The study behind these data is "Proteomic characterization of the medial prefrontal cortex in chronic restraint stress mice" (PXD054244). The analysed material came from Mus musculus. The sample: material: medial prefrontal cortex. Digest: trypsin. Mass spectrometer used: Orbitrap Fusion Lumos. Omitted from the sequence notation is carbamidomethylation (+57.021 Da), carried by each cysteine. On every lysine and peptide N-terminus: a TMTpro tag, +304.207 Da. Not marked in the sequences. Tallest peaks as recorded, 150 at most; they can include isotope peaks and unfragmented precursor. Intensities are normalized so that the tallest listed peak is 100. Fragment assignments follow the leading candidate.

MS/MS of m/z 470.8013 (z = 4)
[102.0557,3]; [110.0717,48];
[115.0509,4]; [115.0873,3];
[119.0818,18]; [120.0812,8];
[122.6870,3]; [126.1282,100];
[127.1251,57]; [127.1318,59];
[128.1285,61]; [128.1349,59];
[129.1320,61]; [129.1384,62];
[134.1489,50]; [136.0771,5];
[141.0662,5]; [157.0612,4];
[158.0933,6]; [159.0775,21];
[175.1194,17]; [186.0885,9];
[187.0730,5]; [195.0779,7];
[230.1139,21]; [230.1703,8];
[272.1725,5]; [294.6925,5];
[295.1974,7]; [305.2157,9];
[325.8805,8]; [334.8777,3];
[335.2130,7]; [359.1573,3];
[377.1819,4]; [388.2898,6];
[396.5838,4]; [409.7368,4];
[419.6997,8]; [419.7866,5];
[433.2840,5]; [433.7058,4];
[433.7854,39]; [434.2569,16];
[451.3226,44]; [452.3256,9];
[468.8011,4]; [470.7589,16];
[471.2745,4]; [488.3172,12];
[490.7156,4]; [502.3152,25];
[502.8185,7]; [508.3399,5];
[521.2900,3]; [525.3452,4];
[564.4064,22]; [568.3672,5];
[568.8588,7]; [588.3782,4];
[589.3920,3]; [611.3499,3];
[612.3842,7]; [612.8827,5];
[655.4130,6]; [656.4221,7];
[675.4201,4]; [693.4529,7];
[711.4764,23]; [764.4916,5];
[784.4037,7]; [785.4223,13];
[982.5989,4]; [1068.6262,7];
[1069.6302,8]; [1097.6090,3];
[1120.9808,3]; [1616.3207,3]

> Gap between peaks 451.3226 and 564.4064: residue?
Difference 113.0838, in line with leucine or isoleucine (L/I) (residue mass 113.0841).

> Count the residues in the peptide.
It has 8 residues.

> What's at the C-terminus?
Residue: lysine (K).

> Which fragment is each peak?
451.3226: y1 +K, 564.4064: y2 +L, 693.4529: y3 +E, 764.4916: y4 +A, 434.2569: b1 +E, 433.7854: b2^2+ +K, 502.3152: b3^2+ +H, 335.2130: b3^3+, 396.5838: b5^3+ +LA, 102.0557: imm(E), 110.0717: imm(H), 305.2157: tag ion, 126.1282: tag reporter, 127.1251: tag reporter, 127.1318: tag reporter, 128.1285: tag reporter, 128.1349: tag reporter, 129.1320: tag reporter, 129.1384: tag reporter, 134.1489: tag reporter, 452.3256: y1 M+1, 502.8185: b3^2+ M+1

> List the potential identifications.
- EKHLAELK (confidence 99%)

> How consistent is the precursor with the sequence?
The theoretical m/z is 470.8001, which gives an error of +2.6 ppm.

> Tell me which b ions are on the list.
b1, b2, b3 and b5.

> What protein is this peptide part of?
Tumor protein D52 (Tpd52, Q62393), residues 100 to 107.